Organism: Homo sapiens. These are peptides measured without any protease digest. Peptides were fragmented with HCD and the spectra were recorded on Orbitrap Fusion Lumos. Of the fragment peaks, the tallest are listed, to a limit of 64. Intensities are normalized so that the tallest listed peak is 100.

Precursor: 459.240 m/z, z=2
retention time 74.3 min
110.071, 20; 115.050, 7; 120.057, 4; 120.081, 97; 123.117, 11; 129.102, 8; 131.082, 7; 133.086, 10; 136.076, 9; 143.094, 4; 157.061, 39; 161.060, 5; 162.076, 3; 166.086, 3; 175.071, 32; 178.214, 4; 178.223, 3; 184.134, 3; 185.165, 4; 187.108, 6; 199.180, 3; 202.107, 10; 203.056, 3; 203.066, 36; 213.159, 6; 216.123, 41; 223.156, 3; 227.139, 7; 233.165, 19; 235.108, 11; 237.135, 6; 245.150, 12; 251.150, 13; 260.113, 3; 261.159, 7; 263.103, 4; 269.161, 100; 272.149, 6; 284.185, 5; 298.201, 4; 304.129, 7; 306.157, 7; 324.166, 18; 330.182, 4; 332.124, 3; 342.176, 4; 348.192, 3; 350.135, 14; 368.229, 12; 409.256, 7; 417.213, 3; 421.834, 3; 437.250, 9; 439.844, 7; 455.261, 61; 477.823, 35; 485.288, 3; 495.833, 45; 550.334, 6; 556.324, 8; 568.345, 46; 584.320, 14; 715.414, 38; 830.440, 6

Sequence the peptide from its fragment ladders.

From precursor m/z 459.240 and charge 2+, the neutral mass comes to 916.465 Da.

Take water plus a proton (19.018) as the start and read the y series from the C-terminus:
y2 269.161: +250.143 = a gap that could be H + L/I
y3 368.229: +99.068 = V
y4 455.261: +87.032 = S
y5 568.345: +113.084 = L/I
y6 715.414: +147.069 = F
y7 830.440: +115.026 = D
Last y ion to whole peptide (MH+): 87.03 = S

Reading the b ions from the N-terminus, with a proton (1.007) as the start:
b2 203.066: +202.059 = a gap that could be A + M, or C + V, or D + S
b3 350.135: +147.069 = F

Sequence with mass gaps: SDFLSV<gap 250.143>. Each L may be isoleucine.

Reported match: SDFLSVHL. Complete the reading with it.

- HL: calculated 250.143, observed 250.143
The whole peptide comes to 916.465 Da, against 916.465 measured.

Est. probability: 99%
Marked peaks: 269.161 y2, 120.081 imm(F), 455.261 y4, 568.345 y5, 715.414 y6, 203.066 b2, 175.071 a2, 110.071 imm(H), 233.165 internal-FL-CO, 324.166 internal-SVH, 350.135 b3, 251.150 y2-H2O, 368.229 y3, 235.108 internal-DF-CO, 437.250 y4-H2O, 261.159 internal-FL, 306.157 internal-SVH-H2O, 187.108 internal-SV, 237.135 internal-VH, 550.334 y5-H2O, 830.440 y7, 263.103 internal-DF, 330.182 internal-FLS-H2O, 332.124 b3-H2O, 348.192 internal-FLS